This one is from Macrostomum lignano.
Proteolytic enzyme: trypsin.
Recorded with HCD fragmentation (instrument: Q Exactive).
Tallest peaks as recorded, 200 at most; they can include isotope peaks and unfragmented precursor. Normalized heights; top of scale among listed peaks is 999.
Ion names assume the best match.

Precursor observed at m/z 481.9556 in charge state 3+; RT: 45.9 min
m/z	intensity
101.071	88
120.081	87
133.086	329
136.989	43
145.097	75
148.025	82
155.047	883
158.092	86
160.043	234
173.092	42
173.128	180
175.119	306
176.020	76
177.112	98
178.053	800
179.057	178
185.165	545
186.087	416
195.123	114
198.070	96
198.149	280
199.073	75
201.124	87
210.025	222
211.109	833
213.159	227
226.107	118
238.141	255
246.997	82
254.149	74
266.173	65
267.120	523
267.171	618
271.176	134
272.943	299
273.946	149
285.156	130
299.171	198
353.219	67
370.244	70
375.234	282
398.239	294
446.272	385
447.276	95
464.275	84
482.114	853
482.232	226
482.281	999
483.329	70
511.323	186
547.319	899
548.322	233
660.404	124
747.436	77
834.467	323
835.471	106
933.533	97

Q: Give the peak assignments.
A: 101.071 -> Q immonium, 158.092 -> y1-NH3, 175.119 -> y1, 185.165 -> a2, 213.159 -> b2, 271.176 -> y2-NH3, 285.156 -> int. VGQ, 299.171 -> int. GQI, 370.244 -> a4, 375.234 -> y3, 398.239 -> b4, 446.272 -> y4, 447.276 -> y4 iso1, 483.329 -> a5, 511.323 -> b5, 547.319 -> y5, 548.322 -> y5 iso1, 660.404 -> y6, 747.436 -> y7, 834.467 -> y8, 835.471 -> y8 iso1, 933.533 -> y9

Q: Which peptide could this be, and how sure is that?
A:
1. LVGQIVSSITASLR (secure, 99%)

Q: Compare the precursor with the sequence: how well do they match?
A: Theoretical m/z = 481.9558, thus error = -0.5 ppm.

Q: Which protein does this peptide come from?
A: Tubulin_C domain-containing protein (A0A1I8HG67), residues 375 to 388 (shared; other genes: 3).

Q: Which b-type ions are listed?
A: b2, b4 and b5.

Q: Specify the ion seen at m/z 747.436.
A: That peak, m/z 747.436, is y7: the last 7 residues (SITASLR), charge 1+.